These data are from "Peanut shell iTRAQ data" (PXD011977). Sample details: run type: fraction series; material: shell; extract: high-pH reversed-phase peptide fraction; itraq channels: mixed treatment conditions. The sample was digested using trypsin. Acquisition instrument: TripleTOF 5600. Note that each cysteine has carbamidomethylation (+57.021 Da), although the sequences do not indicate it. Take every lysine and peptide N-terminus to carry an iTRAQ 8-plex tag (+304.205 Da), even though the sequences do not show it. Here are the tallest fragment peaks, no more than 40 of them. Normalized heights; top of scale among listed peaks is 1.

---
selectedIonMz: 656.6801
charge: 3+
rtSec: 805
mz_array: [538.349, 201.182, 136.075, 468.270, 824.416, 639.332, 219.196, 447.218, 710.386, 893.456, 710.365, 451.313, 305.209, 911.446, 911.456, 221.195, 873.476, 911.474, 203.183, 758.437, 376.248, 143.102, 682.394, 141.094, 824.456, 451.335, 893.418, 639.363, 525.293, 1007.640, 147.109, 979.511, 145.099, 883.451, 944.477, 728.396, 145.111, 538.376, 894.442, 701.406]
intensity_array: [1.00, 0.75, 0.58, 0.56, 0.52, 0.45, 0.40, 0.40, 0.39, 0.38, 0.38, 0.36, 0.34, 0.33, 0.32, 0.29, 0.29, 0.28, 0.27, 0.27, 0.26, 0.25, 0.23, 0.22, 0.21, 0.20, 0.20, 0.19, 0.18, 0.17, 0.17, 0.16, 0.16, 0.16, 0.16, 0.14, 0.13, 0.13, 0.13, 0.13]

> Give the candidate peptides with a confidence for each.
1. YGGGANSLADGYSK | 99%

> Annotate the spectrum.
136.075 -> Imm-Y, 305.209 -> tag ion, 451.313 -> y1, 468.270 -> b1, 525.293 -> b2, 538.349 -> y2, 639.332 -> b4, 701.406 -> y3, 710.386 -> b5, 758.437 -> y4, 824.416 -> b6, 873.476 -> y5, 883.451 -> a7, 893.456 -> b7-H2O, 894.442 -> b7-NH3, 911.456 -> b7, 944.477 -> y6

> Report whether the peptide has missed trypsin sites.
None were missed.

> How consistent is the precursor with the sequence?
The error is -1.3 ppm, given a calculated m/z of 656.6809.

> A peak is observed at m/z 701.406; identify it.
m/z 701.406 is labelled y3, which refers to the last 3 residues (YSK), charge 1+.